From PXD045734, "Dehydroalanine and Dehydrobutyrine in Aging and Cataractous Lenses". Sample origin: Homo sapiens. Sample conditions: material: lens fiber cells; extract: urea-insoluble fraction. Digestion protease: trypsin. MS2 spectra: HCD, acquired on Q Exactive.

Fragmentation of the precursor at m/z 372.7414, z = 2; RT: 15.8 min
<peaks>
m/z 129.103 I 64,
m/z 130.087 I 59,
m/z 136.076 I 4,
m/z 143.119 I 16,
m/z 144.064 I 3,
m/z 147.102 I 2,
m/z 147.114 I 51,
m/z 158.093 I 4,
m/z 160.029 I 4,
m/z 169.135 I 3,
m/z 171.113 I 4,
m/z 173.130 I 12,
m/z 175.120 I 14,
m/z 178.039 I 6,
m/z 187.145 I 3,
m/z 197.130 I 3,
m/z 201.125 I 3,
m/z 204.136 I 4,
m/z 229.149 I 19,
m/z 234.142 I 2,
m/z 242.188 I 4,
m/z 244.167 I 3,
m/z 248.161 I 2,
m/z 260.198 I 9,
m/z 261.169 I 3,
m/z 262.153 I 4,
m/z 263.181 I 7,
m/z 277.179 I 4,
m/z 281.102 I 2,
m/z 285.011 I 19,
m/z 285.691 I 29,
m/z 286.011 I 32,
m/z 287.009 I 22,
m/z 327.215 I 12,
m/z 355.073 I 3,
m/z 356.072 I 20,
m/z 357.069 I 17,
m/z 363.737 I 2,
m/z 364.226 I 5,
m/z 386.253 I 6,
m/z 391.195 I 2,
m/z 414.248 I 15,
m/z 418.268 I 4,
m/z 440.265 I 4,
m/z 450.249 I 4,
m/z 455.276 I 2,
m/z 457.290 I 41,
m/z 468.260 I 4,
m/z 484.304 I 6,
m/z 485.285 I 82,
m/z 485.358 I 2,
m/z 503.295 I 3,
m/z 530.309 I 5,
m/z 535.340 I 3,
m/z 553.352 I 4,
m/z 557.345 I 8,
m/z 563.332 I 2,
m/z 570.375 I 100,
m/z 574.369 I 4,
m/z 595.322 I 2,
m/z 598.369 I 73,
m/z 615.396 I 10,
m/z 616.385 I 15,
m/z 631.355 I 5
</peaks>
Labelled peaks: 147.114 = y1 +K | 260.198 = y2 +L | 418.268 = y4 +SA | 574.369 = y5 +R | 171.113 = b2 +GI | 327.215 = b3 +R | 414.248 = b4 +S | 485.285 = b5 +A | 598.369 = b6 +L | 129.103 = y1-H2O | 130.087 = y1-NH3 | 242.188 = y2-H2O | 201.125 = y4-NH3++ | 557.345 = y5-NH3 | 468.260 = b5-NH3 | 234.142 = b5-H2O++ | 143.119 = a2 | 386.253 = a4 | 457.290 = a5 | 570.375 = a6 | 363.737 = p-H2O++ | 364.226 = p-NH3++
Peptide: GIRSALK (strong)
Molecular formula: C32H61N11O9 | Error: +3.9 ppm | Intensity explained: 64% | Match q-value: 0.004 | From protein: Gap junction alpha-8 protein (GJA8, P48165) | Species: Homo sapiens | Observed mass: 743.468 Da | Order taken from the database: G1-I2